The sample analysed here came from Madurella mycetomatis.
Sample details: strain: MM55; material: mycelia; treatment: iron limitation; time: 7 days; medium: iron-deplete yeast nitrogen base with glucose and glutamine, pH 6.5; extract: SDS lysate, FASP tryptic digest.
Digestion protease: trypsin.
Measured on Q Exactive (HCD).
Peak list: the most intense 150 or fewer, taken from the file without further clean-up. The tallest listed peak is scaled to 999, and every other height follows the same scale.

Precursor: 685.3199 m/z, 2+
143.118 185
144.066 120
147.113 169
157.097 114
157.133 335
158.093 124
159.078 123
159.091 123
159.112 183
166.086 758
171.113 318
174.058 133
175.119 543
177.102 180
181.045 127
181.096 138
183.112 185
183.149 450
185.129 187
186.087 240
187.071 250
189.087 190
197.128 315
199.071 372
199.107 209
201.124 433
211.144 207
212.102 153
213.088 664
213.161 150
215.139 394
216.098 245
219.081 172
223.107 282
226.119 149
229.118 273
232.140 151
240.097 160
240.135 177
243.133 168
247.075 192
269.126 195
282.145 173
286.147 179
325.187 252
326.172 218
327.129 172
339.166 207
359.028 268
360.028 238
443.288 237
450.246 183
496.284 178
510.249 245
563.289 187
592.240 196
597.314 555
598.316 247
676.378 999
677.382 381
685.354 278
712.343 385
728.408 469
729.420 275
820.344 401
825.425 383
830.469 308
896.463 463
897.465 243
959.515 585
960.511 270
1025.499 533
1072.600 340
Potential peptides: {"DTQEALDFFQR": 0.99}
Elemental formula: C60H88N16O21; Calculated mass: 1368.6310 Da; Error: -4.2 ppm; Backbone bonds with an ion: 7 of 10; Source protein: alcohol dehydrogenase (MMYC01_200737, A0A175WGF1); Residues: 306-316; Protein's organism: Madurella mycetomatis; Observed mass: 1368.625 Da
Ion assignments: 175.119 -> y1 +R, 450.246 -> y3 +FQ, 597.314 -> y4 +F, 712.343 -> y5 +D, 825.425 -> y6 +L, 896.463 -> y7 +A, 1025.499 -> y8 +E, 158.093 -> y1-NH3, 199.071 -> b2-H2O, 327.129 -> b3-H2O, 189.087 -> a2, 598.316 -> y4 M+1, 897.465 -> y7 M+1